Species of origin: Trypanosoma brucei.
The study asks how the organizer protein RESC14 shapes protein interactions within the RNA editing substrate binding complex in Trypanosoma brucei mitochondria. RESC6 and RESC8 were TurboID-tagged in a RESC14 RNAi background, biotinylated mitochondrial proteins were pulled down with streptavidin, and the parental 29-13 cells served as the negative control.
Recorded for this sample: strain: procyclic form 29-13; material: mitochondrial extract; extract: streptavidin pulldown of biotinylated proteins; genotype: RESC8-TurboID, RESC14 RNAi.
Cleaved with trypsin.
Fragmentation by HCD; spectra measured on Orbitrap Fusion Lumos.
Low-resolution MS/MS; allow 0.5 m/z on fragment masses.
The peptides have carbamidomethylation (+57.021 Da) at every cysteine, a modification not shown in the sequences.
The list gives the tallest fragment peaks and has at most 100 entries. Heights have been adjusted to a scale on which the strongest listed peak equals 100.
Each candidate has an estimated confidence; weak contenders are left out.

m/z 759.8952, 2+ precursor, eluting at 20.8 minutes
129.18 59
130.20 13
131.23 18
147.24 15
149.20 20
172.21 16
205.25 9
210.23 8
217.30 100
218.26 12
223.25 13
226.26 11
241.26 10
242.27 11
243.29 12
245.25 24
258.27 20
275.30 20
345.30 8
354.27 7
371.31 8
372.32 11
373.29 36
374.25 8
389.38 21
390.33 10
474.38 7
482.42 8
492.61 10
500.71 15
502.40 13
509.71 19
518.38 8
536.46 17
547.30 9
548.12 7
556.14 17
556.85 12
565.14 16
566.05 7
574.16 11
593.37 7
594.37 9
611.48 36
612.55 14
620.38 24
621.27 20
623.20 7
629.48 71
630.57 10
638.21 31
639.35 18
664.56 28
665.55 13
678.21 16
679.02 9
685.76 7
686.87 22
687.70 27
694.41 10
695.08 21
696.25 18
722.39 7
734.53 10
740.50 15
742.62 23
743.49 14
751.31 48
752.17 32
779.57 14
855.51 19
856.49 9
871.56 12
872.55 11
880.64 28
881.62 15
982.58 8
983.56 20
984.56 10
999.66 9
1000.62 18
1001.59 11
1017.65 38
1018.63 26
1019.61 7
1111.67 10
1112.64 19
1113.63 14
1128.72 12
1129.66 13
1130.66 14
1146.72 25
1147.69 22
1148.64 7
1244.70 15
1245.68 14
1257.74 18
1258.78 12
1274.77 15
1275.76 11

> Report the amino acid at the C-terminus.
Lysine, K.

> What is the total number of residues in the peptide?
The peptide is 12 residues long.

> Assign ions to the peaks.
a2 (217.30), y1-H2O (129.18), parent-H2O²⁺ (751.31), y8 (1017.65), b3 (373.29), a5 (611.48), y10²⁺ (638.21), y5 (664.56), y7 (880.64), y8+i (1018.63), y9 (1146.72), b2 (245.25), y9+i (1147.69), y3 (389.38), y2 (275.30), b8 (983.56), y2-NH3 (258.27), b9-H2O (1112.64), b7 (855.51), y8-NH3 (1000.62), b5 (639.35), y10-NH3 (1257.74), y4 (536.46), y1 (147.24), y7+i (881.62), y10 (1274.77), b10 (1244.70), b6 (740.50), b9 (1130.66), b10+i (1245.68), y6 (779.57), b4 (502.40), y9-NH3 (1129.66), y5+i (665.55), y9-H2O (1128.72), y10-NH3+i (1258.78), y10+i (1275.76), y9²⁺ (574.16), y3-NH3 (372.32), y8-NH3+i (1001.59), b8+i (984.56), y8-H2O (999.66), b7+i (856.49), y4-H2O (518.38), y3-H2O (371.31), b3+i (374.25), a3 (345.30), b6-H2O (722.39), a4 (474.38)

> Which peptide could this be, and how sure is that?
MIQEHTDKFNKK, 0.99

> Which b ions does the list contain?
b2, b3, b4, b5, b6, b7, b8, b9 and b10.

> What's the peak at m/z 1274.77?
m/z 1274.77 represents y10, namely the last 10 residues (QEHTDKFNKK), charge 1+.